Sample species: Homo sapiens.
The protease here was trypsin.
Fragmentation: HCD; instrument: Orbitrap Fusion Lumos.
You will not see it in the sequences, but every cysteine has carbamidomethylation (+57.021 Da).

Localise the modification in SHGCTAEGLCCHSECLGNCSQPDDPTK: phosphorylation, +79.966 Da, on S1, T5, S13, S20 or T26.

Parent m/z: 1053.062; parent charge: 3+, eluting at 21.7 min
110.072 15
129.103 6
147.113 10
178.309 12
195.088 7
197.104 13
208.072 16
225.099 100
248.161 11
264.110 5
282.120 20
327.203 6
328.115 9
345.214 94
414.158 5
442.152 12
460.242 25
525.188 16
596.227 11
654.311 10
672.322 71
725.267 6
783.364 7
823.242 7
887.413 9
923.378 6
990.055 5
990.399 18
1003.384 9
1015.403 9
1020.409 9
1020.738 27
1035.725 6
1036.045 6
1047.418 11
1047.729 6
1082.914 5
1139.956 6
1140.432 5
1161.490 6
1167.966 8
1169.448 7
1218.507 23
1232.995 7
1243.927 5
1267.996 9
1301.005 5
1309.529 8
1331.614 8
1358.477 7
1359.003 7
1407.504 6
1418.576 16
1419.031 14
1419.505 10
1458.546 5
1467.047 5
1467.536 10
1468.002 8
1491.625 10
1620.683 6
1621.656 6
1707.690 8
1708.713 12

It is on T5, making the peptide SHGCT[Phospho]AEGLCCHSECLGNCSQPDDPTK. Looking at b(2)+ at 225.099, b(3)+ at 282.120 and b(4)+ at 442.152, the match is with T5, not with S1. Supporting ion data: y(20)++ at 1167.966, y(22)++ at 1267.996 and y(15)+ at 1707.690. Fit: T5, not S13. ion(s): y(8)+ at 887.413, y(11)+ at 1218.507 and y(13)+ at 1491.625 | fits: T5 | does not fit: S20.

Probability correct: 98%
Peak identities: 110.072 = imm H; 129.103 = y(1)-H2O+; 147.113 = y(1)+; 195.088 = internal HG; 197.104 = a(2)+; 225.099 = b(2)+; 248.161 = y(2)+; 264.110 = b(3)-H2O+; 282.120 = b(3)+; 327.203 = y(3)-H2O+; 328.115 = internal PDD; 345.214 = y(3)+; 414.158 = a(4)+; 442.152 = b(4)+; 460.242 = y(4)+; 525.188 = b(5)-H3PO4+; 596.227 = b(6)-H3PO4+; 654.311 = y(6)-H2O+; 672.322 = y(6)+; 725.267 = b(7)-H3PO4+; 823.242 = b(7)+; 887.413 = y(8)+; 1020.409 = precursor-H3PO4+++; 1020.738 = precursor-H3PO4+++ isotope; 1082.914 = y(18)++; 1161.490 = y(10)+; 1167.966 = y(20)++; 1218.507 = y(11)+; 1267.996 = y(22)++; 1309.529 = y(23)-H3PO4++; 1467.047 = y(25)++; 1491.625 = y(13)+; 1707.690 = y(15)+